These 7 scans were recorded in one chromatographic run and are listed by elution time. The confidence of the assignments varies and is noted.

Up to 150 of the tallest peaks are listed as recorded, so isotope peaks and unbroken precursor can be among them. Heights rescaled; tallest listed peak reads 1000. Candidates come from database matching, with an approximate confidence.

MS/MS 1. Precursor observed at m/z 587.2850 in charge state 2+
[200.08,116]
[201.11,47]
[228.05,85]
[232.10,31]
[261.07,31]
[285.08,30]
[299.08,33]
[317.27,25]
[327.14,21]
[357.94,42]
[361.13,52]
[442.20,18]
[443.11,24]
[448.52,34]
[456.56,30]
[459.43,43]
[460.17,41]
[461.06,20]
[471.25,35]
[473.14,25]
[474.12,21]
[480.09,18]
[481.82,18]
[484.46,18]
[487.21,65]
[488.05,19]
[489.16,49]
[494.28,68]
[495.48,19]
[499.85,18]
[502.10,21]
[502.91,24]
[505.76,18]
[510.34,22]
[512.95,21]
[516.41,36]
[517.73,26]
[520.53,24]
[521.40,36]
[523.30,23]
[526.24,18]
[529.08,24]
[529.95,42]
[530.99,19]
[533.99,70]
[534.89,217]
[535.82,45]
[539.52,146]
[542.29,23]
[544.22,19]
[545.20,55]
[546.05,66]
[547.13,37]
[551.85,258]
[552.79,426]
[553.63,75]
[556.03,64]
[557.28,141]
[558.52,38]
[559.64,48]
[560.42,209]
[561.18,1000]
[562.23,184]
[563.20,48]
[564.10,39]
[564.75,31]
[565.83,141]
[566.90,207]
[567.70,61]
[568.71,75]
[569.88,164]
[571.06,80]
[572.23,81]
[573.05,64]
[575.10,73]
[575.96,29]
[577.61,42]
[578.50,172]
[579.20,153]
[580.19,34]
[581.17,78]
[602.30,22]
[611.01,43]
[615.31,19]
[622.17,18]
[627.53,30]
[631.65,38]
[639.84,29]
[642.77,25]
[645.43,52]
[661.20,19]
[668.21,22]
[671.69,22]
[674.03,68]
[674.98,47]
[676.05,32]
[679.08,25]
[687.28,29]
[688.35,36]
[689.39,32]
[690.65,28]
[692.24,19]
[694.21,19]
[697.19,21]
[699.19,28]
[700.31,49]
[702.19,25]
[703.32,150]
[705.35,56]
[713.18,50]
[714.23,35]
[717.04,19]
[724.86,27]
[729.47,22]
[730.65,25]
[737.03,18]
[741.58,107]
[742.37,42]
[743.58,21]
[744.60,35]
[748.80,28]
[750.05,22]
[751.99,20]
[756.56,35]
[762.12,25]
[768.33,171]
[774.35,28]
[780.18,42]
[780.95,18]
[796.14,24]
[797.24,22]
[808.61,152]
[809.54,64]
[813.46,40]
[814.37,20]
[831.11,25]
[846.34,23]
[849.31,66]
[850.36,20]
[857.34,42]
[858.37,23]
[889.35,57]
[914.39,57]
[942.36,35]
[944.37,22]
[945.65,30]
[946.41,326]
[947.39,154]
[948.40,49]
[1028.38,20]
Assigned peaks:
232.10,y(2)
361.13,y(3)
460.17,y(4)
703.32,y(6)
889.35,y(7)
946.41,y(8)
228.05,b(2)
285.08,b(3)
471.25,b(4)
813.46,b(7)
942.36,b(8)
572.23,y(5)-NH3
200.08,a(2)
557.28,a(5)
578.50,precursor-H2O^2+
814.37,b(7) isotope
947.39,y(8) isotope
Best hit: [Carbamidomethyl]-AVGWNEVEGR (about even, 45%)

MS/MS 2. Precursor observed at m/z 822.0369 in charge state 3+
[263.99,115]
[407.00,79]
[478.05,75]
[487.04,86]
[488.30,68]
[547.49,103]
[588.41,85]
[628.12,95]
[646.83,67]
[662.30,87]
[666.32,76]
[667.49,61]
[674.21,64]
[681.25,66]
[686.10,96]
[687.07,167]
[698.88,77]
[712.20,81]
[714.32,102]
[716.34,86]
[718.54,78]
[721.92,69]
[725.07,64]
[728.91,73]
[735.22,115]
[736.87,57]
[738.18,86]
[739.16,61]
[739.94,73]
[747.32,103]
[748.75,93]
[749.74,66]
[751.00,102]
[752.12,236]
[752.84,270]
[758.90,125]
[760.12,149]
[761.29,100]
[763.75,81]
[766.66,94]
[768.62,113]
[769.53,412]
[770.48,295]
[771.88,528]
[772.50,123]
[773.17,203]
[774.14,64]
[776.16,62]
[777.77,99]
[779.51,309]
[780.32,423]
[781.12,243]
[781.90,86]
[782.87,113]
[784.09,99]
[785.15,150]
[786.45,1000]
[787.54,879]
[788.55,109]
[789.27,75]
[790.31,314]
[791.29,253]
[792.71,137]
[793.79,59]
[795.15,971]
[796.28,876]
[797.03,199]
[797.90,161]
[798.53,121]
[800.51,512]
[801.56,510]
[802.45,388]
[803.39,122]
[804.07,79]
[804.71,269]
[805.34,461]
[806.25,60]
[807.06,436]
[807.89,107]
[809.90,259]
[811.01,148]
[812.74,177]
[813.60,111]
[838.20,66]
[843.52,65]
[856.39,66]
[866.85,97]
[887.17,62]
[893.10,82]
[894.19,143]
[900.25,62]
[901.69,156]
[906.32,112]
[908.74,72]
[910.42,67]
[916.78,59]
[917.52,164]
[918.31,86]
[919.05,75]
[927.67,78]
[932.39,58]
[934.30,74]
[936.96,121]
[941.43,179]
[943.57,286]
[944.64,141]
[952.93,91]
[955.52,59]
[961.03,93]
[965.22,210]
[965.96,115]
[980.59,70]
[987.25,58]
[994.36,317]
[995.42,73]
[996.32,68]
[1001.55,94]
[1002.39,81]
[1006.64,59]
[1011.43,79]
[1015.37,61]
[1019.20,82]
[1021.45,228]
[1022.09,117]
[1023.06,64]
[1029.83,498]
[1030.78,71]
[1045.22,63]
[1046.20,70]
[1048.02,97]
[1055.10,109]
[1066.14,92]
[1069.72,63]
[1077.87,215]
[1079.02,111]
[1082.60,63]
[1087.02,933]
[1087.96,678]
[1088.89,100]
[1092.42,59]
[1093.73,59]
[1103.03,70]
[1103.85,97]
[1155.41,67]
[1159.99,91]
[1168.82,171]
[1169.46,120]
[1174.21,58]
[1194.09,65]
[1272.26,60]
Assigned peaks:
666.32,y(5)
779.51,y(6)
1169.46,y(9)
751.00,y(12)^2+
893.10,y(14)^2+
943.57,y(15)^2+
994.36,y(16)^2+
1029.83,y(17)^2+
1087.02,y(18)^2+
1168.82,y(19)^2+
478.05,b(4)
547.49,b(9)^2+
843.52,b(14)^2+
1021.45,b(17)^2+
662.30,b(6)-H2O
Best hit: [Carbamidomethyl]-AYDATTHFETTC[Carbamidomethyl]DDIKDIYK (less likely, 35%)

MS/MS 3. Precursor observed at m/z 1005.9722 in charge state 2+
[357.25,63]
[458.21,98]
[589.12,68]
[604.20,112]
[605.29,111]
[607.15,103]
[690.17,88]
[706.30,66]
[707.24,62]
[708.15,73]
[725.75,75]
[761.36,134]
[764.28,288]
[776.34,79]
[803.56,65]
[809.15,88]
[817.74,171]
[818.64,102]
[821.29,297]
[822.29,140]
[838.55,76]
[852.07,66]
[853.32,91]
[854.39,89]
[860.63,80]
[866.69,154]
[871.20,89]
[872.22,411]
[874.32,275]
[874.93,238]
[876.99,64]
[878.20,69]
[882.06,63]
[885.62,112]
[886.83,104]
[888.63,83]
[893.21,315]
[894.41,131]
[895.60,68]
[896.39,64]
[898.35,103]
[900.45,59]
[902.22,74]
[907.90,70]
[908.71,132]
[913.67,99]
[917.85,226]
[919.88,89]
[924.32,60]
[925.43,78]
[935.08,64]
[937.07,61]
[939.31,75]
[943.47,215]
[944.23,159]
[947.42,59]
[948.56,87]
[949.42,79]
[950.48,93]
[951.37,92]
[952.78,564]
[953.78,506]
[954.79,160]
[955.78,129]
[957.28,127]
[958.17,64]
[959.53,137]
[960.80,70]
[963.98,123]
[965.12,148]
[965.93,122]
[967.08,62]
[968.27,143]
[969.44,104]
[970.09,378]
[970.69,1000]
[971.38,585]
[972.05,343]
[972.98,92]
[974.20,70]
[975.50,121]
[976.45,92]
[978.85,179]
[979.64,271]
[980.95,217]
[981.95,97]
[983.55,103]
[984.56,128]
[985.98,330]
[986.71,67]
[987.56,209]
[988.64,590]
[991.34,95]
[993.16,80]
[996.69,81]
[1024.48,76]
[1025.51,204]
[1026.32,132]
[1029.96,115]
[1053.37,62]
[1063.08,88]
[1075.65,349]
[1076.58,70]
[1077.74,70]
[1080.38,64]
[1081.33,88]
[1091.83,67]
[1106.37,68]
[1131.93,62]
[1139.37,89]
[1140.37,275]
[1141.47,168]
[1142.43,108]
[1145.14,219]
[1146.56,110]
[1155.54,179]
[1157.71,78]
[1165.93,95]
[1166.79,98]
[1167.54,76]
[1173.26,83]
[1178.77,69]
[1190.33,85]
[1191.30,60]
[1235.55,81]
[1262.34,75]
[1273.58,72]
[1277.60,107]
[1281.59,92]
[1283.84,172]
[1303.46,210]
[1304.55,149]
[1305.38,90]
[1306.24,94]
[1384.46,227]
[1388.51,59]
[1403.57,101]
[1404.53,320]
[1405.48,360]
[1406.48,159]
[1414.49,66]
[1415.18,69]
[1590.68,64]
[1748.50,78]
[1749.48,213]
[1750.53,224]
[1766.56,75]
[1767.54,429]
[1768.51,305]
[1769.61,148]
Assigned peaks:
458.21,y(4)
706.30,y(6)
821.29,y(7)
1025.51,y(9)
1140.37,y(10)
1303.46,y(11)
1404.53,y(12)
1590.68,y(14)
970.69,y(17)^2+
607.15,b(6)
708.15,b(7)
871.20,b(8)
1190.33,b(11)
1767.54,b(16)
589.12,b(6)-H2O
690.17,b(7)-H2O
853.32,b(8)-H2O
1388.51,b(13)-H2O
968.27,y(8) or b(9)-H2O
996.69,precursor-H2O^2+
822.29,y(7) isotope
1026.32,y(9) isotope
1141.47,y(10) isotope
1191.30,b(11) isotope
1304.55,y(11) isotope
1768.51,b(16) isotope
Best hit: AGEYSVTYDGFN[Deamidated]TFTIPK (highly likely, 95%)

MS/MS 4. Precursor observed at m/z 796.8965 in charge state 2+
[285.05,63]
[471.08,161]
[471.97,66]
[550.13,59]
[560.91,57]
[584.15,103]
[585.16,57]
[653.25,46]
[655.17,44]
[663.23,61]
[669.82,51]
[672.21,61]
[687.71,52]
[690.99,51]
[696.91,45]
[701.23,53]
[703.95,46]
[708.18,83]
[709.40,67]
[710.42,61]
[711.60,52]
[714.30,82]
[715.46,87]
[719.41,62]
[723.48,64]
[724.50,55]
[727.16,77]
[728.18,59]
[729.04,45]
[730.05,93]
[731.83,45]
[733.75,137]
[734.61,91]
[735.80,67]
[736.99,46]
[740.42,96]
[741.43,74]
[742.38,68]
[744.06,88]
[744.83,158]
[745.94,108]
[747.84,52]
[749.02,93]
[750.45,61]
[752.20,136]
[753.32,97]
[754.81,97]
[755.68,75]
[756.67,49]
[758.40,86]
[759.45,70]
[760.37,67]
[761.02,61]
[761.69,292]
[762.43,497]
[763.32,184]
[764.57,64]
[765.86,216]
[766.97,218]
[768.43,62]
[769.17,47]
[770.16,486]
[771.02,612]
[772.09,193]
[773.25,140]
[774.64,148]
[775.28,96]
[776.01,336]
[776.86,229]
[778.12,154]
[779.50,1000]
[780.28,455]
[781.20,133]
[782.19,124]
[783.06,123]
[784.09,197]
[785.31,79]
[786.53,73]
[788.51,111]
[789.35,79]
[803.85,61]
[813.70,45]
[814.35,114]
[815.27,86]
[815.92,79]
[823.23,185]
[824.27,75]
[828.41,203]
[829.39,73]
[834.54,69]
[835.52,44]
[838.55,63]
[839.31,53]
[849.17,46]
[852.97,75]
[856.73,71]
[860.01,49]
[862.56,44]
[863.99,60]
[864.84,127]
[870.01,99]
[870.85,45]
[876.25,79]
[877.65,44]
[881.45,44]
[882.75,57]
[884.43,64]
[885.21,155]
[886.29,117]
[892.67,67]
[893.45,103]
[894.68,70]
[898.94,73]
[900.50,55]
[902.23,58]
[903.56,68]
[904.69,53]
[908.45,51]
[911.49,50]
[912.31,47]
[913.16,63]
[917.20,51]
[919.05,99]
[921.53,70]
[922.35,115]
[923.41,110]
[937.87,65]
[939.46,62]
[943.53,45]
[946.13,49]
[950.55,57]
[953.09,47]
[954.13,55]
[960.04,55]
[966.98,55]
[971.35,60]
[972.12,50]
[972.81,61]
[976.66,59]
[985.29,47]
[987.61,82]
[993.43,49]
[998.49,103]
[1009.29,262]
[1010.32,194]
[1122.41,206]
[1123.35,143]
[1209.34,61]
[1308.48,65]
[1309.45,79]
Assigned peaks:
708.18,y(5)
823.23,y(6)
922.35,y(7)
1009.29,y(8)
1122.41,y(9)
1308.48,y(10)
285.05,b(2)
471.08,b(3)
584.15,b(4)
770.16,b(6)
885.21,b(7)
653.25,b(5)-H2O
752.20,b(6)-H2O
471.97,b(3) isotope
824.27,y(6) isotope
1010.32,y(8) isotope
1123.35,y(9) isotope
Best hit: [Carbamidomethyl]-LNWLSVDFNNWK (less likely, 35%)

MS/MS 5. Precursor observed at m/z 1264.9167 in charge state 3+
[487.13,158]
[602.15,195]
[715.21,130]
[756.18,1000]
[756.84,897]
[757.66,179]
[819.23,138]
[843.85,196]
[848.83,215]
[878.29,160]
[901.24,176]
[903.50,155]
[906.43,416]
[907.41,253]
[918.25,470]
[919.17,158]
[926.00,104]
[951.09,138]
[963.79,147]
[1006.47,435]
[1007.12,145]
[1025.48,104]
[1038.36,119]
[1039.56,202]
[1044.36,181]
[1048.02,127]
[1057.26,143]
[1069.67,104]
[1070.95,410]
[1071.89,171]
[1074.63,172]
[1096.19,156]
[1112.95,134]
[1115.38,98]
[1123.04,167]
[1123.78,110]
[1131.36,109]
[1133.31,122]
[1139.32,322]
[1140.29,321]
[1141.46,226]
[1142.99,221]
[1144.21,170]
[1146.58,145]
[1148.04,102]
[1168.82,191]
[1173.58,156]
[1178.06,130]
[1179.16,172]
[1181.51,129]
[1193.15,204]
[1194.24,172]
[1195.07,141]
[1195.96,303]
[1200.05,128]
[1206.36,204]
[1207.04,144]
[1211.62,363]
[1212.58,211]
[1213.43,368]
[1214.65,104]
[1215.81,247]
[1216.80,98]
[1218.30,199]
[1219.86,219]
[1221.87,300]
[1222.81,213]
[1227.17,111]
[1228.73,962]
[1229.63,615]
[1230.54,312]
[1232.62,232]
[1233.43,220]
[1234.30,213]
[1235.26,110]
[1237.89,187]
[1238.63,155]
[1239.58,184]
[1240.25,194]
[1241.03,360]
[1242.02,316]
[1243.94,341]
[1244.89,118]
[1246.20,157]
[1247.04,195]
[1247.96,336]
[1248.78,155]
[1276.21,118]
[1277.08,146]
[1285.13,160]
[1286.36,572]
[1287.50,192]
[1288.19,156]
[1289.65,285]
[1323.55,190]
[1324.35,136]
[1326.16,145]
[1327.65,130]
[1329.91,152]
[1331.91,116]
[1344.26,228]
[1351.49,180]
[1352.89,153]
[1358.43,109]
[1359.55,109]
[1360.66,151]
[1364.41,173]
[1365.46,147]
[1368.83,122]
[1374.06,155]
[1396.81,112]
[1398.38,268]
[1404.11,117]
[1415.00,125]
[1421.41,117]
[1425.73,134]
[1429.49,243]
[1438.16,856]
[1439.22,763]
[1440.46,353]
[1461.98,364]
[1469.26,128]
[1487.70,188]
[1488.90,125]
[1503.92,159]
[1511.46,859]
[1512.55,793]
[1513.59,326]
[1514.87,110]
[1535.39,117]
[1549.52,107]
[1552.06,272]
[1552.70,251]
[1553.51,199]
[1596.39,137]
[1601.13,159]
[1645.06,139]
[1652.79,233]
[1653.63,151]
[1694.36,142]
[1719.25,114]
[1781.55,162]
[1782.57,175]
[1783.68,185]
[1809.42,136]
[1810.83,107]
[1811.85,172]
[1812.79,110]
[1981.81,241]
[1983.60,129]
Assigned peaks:
487.13,y(5)
602.15,y(6)
715.21,y(7)
878.29,y(8)
1038.36,y(9)
1139.32,y(10)
1286.36,y(11)
1511.46,y(14)
756.18,y(14)^2+
906.43,y(17)^2+
1006.47,y(19)^2+
1070.95,y(20)^2+
1323.55,y(24)^2+
1438.16,y(27)^2+
1487.70,y(28)^2+
1552.06,y(29)^2+
1694.36,y(32)^2+
819.23,b(7)
918.25,b(8)
1781.55,b(16)
1218.30,b(23)^2+
1327.65,b(25)^2+
901.24,b(8)-NH3
1421.41,b(13)-H2O
919.17,b(8) isotope
1287.50,y(11) isotope
1512.55,y(14) isotope
1782.57,b(16) isotope
Best hit: IYEGQVEVN[Deamidated]GGEYNVESIDGQPGAFTC[Carbamidomethyl]YLDAGLAR (highly likely, 85%)

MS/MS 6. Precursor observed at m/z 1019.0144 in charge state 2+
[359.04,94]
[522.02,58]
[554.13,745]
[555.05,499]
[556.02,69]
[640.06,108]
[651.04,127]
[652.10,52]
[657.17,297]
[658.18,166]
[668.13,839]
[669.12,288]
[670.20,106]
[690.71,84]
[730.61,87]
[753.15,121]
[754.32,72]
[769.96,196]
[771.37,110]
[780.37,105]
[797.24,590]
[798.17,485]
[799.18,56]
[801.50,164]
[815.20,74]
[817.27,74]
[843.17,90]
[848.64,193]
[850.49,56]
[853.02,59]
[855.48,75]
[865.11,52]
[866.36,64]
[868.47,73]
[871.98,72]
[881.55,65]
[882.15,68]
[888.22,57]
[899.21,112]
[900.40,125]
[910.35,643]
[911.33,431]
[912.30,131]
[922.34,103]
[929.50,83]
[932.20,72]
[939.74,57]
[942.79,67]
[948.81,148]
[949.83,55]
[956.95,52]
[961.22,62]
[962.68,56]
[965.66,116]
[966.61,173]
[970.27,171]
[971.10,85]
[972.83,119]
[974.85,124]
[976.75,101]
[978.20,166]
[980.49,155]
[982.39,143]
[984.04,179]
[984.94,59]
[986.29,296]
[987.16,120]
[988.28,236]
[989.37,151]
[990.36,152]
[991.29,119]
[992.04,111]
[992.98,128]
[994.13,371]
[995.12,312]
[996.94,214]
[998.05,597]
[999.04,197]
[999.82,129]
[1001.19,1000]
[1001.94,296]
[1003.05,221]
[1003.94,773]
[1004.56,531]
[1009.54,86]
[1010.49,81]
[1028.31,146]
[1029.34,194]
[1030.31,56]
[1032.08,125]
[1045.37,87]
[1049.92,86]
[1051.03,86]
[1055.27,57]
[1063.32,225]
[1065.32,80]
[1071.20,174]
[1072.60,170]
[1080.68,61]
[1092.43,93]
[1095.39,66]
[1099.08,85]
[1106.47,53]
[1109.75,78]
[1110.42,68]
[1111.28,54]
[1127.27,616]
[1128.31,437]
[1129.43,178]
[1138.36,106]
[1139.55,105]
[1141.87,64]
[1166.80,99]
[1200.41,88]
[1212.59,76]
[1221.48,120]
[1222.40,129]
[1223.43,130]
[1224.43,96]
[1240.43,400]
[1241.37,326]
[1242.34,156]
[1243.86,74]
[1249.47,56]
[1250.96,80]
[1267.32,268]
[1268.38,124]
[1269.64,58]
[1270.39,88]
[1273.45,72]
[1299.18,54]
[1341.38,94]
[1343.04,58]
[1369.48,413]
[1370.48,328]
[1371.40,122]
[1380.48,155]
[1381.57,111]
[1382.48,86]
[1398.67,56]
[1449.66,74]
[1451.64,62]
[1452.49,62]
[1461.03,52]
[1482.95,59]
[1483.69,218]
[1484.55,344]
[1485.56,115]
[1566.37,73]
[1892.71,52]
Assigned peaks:
554.13,y(4)
668.13,y(5)
797.24,y(6)
910.35,y(7)
1138.36,y(9)
1267.32,y(10)
1380.48,y(11)
690.71,y(11)^2+
1451.64,y(12)
1892.71,y(16)
359.04,b(3)
657.17,b(6)
899.21,b(8)
1028.31,b(9)
1127.27,b(10)
1240.43,b(11)
1369.48,b(12)
1483.69,b(13)
1249.47,y(10)-H2O
640.06,b(6)-NH3
753.15,b(7)-NH3
882.15,b(8)-NH3
1110.42,b(10)-NH3
1222.40,b(11)-H2O
1223.43,b(11)-NH3
658.18,b(6) isotope
669.12,y(5) isotope
754.32,b(7)-NH3 isotope
911.33,y(7) isotope
1111.28,b(10)-NH3 isotope
1128.31,b(10) isotope
1224.43,b(11)-NH3 isotope
1241.37,b(11) isotope
1268.38,y(10) isotope
1370.48,b(12) isotope
1381.57,y(11) isotope
1452.49,y(12) isotope
Best hit: [Carbamidomethyl]-SDVLNALEEVIENPFYK (more likely than not, 70%)

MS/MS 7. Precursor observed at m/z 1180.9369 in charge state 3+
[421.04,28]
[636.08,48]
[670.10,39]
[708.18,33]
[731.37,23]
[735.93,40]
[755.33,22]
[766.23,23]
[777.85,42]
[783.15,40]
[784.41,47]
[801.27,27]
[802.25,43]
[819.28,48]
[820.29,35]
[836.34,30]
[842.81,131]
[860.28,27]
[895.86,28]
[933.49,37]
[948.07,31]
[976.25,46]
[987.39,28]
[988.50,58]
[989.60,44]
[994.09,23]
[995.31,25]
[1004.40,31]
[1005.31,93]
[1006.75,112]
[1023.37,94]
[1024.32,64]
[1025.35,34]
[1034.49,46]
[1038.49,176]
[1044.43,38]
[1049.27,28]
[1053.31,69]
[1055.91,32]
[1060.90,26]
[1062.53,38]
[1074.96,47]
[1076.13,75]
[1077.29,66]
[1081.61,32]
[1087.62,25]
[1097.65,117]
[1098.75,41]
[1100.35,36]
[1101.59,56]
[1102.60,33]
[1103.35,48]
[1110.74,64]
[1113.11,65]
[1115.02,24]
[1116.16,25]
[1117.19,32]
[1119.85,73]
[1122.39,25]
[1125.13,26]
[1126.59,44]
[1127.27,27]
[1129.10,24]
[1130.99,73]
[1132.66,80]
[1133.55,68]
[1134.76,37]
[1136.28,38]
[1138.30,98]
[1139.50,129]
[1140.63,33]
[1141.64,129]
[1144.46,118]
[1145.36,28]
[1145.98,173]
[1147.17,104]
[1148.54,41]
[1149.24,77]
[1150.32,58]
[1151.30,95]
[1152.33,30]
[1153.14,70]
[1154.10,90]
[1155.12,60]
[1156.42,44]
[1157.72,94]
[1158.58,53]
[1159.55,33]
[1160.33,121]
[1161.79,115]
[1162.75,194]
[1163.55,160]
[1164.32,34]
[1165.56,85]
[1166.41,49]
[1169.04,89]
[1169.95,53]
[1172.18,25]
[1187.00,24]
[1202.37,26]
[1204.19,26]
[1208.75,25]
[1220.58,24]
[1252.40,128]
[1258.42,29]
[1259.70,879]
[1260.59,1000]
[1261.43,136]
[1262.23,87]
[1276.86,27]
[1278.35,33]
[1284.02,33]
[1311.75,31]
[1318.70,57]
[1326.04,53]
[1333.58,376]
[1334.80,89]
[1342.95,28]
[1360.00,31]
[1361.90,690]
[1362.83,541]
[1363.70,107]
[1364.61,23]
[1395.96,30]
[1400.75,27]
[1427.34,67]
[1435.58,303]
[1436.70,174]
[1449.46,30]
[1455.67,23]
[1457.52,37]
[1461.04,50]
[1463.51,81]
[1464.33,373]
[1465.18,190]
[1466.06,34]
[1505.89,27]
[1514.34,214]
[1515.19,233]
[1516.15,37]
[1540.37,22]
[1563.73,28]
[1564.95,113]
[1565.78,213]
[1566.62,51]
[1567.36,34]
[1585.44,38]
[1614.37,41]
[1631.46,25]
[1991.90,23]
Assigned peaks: none made
Best hit: unidentified

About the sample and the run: The sample: material: liver. Digestion of the proteins employed trypsin. Fragmentation was carried out by CID. Expect fragment mass errors of up to 0.5 m/z.